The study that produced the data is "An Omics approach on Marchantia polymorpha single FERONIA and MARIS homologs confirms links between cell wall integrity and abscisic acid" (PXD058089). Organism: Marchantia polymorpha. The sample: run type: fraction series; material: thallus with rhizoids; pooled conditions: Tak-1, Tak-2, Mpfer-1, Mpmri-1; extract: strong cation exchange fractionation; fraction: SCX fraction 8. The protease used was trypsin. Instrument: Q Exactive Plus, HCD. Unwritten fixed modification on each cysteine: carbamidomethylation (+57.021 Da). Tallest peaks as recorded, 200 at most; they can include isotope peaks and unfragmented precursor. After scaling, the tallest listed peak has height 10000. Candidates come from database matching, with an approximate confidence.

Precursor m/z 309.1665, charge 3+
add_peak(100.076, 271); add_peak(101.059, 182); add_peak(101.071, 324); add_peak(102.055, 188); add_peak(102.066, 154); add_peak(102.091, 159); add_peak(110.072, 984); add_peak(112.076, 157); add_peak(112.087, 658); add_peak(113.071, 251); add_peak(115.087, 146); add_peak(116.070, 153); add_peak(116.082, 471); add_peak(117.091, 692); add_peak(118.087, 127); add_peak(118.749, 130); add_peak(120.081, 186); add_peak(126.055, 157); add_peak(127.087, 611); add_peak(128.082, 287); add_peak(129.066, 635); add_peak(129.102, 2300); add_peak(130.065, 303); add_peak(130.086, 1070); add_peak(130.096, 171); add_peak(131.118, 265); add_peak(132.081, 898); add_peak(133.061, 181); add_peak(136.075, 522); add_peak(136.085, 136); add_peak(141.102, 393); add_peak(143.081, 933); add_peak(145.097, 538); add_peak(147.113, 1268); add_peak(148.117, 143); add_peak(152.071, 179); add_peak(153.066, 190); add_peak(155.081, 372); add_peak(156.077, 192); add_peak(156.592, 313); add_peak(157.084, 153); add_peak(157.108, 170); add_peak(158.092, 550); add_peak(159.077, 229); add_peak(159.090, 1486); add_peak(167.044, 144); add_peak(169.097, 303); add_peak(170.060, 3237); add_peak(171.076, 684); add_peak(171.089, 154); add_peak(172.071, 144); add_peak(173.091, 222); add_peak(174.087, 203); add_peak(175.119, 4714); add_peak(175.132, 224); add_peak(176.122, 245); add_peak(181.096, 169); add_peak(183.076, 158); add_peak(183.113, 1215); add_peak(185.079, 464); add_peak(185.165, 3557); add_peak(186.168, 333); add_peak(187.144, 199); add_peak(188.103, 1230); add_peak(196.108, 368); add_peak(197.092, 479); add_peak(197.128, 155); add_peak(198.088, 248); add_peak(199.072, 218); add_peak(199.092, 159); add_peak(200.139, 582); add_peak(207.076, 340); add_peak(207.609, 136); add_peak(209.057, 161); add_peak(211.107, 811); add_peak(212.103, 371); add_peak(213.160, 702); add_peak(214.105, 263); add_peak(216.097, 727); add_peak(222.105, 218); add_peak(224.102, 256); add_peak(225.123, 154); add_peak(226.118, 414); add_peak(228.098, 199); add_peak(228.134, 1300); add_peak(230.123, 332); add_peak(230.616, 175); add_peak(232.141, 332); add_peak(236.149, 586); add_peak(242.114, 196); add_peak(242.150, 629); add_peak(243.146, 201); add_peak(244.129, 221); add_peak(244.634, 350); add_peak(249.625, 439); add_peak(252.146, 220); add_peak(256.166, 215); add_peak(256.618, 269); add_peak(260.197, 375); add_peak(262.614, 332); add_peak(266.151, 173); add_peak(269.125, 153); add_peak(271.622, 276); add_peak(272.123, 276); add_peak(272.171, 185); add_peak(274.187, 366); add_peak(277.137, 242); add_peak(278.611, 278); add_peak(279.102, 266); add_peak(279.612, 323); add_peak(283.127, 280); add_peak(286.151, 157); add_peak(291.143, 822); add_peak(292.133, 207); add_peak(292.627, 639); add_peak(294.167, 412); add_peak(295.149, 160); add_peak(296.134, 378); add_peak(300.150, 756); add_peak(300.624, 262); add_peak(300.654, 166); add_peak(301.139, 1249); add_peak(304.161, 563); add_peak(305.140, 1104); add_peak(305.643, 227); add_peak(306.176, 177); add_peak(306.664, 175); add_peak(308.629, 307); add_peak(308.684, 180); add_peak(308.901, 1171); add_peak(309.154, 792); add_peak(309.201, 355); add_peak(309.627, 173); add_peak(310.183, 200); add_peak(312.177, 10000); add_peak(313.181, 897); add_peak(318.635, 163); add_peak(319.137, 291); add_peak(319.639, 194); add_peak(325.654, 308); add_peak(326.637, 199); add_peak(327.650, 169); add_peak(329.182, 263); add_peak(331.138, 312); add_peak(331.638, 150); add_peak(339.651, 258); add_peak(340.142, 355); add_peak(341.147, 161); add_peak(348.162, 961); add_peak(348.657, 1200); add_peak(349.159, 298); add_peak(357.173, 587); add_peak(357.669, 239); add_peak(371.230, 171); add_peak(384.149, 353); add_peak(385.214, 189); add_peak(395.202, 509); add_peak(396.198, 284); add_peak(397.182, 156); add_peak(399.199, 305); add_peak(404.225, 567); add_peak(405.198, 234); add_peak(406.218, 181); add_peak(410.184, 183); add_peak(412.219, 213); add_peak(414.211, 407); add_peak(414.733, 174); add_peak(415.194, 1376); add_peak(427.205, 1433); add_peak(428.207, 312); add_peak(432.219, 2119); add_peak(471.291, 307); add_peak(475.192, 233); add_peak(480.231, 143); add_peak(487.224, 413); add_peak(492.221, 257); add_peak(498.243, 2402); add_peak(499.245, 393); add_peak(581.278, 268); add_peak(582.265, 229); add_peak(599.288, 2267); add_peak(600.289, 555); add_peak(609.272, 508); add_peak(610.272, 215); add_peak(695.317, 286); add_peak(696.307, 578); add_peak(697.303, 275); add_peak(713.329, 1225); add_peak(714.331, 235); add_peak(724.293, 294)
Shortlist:
* VLNTADHR (prob. 0.99)
Chemical formula: C38H64N14O13; Precursor mass error: -0.1 ppm; Explained intensity: 45%; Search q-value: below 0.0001; Measured neutral mass: 924.478 Da; Residues whose order the peaks leave open: V1-L2
Peak annotations:
ion	m/z
immonium H	110.072
immonium R-NH3	112.087
TA-CO internal	145.097
TA-H2O internal	155.081
y2 2+	156.592
y1-H2O	157.108
y1-NH3	158.092
TA internal	173.091
y1	175.119
y1 M+1	176.122
a2	185.165
a2 M+1	186.168
NT-CO internal	188.103
NT-H2O internal	198.088
LN-CO internal	200.139
b2	213.160
y3 2+	214.105
NT internal	216.097
LN internal	228.134
y4 2+	249.625
y5-H2O 2+	291.143
y2-H2O	294.167
y2-NH3	295.149
y5 2+	300.150
y5 2+ M+1	300.654
y2	312.177
y2 M+1	313.181
LNT internal	329.182
y6-H2O 2+	348.162
y6-NH3 2+	348.657
y6-NH3 2+ M+1	349.159
y6 2+	357.173
y7-NH3 2+	405.198
y3	427.205
y3 M+1	428.207
y4-H2O	480.231
y4	498.243
y4 M+1	499.245
y5-H2O	581.278
y5-NH3	582.265
y5	599.288
y5 M+1	600.289
y6-H2O	695.317
y6-NH3	696.307
y6	713.329
y6 M+1	714.331